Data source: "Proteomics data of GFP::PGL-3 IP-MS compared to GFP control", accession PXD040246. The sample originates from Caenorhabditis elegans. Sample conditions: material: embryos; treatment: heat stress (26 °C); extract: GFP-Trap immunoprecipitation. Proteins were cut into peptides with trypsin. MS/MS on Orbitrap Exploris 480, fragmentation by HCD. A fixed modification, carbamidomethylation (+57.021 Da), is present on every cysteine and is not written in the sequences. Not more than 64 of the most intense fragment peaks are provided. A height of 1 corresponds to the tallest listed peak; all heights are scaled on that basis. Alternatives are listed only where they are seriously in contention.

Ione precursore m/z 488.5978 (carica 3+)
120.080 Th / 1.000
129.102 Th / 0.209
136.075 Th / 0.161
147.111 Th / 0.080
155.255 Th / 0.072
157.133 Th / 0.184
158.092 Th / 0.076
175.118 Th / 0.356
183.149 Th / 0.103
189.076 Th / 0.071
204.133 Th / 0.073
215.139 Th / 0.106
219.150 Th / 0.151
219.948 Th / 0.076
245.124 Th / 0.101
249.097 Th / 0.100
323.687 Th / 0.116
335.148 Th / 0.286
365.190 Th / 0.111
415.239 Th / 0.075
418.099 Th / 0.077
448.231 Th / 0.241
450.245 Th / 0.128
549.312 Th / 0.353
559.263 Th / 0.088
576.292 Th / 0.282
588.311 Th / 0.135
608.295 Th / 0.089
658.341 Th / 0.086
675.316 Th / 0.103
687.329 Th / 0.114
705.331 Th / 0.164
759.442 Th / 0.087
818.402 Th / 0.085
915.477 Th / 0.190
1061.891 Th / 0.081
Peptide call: ALQHVPLEQICR - very high, 99%
Formula: C63H106N20O18S
Error: +0.1 ppm
Matched intensity: 48%
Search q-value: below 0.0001
Species: Caenorhabditis elegans
Neutral mass: 1462.772 Da
Explained peaks:
157.133	a2
158.092	y1-NH3
175.118	y1
323.687	b6 2+
335.148	y2
365.190	internal QHV
448.231	y3
450.245	b4
549.312	b5
559.263	y4-NH3
576.292	y4
687.329	y5-H2O
705.331	y5
759.442	b7
915.477	y7